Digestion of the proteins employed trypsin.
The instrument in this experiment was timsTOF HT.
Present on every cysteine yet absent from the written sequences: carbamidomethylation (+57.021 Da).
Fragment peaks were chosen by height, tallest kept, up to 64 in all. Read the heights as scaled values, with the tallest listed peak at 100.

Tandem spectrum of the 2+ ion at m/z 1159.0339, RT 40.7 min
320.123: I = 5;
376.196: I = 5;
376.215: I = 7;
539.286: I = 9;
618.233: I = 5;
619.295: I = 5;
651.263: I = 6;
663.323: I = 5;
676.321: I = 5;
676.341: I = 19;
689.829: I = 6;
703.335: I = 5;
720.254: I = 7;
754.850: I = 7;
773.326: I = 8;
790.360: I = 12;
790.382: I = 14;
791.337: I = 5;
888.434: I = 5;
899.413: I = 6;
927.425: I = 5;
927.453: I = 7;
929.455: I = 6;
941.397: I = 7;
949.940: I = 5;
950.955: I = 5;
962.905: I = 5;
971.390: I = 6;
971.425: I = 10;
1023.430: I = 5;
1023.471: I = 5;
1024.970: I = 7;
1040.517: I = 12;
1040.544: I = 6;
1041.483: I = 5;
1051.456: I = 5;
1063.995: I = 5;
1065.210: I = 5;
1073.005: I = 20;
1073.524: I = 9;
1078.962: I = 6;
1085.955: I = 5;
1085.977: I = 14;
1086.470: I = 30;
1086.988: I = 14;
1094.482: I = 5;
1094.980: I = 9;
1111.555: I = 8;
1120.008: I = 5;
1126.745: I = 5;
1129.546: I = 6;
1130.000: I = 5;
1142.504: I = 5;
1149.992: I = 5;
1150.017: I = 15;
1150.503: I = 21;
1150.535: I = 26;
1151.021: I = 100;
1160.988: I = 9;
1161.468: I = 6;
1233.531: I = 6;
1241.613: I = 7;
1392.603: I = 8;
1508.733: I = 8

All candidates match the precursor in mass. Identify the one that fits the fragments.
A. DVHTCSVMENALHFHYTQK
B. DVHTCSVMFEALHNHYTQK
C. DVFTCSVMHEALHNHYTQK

Option C, DVFTCSVMHEALHNHYTQK.

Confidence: near certain
Peak identities: [(376.22, "y_3"), (539.29, "y_4"), (676.34, "y_5"), (754.85, "y_12^2"), (790.38, "y_6"), (791.34, "b_7-H2O"), (927.45, "y_7"), (962.91, "b_16-NH3^2"), (971.43, "b_16^2"), (1040.52, "y_8"), (1085.98, "b_18^2"), (1086.47, "b_18^2 M+1"), (1111.56, "y_9"), (1150.02, "prec-H2O^2"), (1150.50, "prec-NH3^2"), (1508.73, "y_12")]